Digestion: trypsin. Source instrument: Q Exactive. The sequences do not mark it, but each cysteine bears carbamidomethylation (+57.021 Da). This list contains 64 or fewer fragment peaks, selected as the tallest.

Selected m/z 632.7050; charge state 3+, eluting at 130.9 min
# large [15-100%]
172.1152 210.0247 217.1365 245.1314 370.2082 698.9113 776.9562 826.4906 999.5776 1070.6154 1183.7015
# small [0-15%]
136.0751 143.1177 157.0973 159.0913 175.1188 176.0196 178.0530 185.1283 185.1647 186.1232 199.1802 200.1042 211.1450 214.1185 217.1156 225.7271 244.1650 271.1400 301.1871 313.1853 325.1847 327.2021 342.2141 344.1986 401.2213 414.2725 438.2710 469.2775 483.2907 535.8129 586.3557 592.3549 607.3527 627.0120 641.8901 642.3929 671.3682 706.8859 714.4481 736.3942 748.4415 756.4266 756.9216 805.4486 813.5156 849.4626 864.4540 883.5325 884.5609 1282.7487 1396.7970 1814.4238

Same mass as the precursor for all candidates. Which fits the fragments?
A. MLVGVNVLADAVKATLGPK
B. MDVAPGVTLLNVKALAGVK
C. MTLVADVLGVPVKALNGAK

The answer is A.

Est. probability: 99%
Ion assignments:
* 217.1365 = a2
* 245.1314 = b2
* 1070.6154 = y11
* 1183.7015 = y12
* 826.4906 = b8
* 776.9562 = y16++
* 370.2082 = int(VGVN)
* 698.9113 = y14++
* 999.5776 = y10
* 271.1400 = int(GVN)
* 884.5609 = y9
* 748.4415 = y15++
* 714.4481 = y7
* 214.1185 = int(VN)
* 592.3549 = y12++
* 186.1232 = int(VN-CO)
* 586.3557 = y6
* 642.3929 = y13++ iso1
* 535.8129 = y11++
* 344.1986 = b3
* 813.5156 = y8
* 641.8901 = y13++
* 301.1871 = y3
* 327.2021 = int(NVL)
* 1396.7970 = y14
* 244.1650 = y2
* 157.0973 = int(VG)
* 401.2213 = b4
* 414.2725 = y4
* 313.1853 = int(VNV)
* 185.1283 = int(LA)